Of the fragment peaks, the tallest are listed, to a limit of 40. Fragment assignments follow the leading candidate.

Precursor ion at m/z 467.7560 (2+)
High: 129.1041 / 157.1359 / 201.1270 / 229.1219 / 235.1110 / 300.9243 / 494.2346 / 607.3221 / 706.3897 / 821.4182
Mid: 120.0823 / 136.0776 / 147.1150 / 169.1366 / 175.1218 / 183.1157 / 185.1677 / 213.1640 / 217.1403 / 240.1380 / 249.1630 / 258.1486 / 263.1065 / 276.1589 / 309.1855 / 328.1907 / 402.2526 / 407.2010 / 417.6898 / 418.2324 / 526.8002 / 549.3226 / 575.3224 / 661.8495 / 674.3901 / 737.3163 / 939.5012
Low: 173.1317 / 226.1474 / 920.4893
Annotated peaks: [(147.1150, "y1"), (276.1589, "y2"), (407.2010, "y3"), (494.2346, "y4"), (607.3221, "y5"), (706.3897, "y6"), (821.4182, "y7"), (229.1219, "b2"), (328.1907, "b3"), (129.1041, "y1-H2O"), (258.1486, "y2-H2O"), (201.1270, "a2"), (185.1677, "internal-VL-CO"), (213.1640, "internal-VL")]
Top candidate: IDVLSMEK 99%
Molecular formula: C40H71N9O14S
Monoisotopic mass: 933.4841 Da
Precursor mass error: +14.2 ppm
Bonds covered: 7 of 7
Precursor neutral mass: 933.497 Da
Residues whose order the peaks leave open: none

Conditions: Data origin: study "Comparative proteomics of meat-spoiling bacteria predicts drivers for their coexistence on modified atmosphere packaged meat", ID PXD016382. Sample details: material: bacterial cells; medium: meat simulation medium; time: exponential growth phase. For digestion, trypsin was used. Recorded with HCD fragmentation (instrument: Q Exactive HF-X).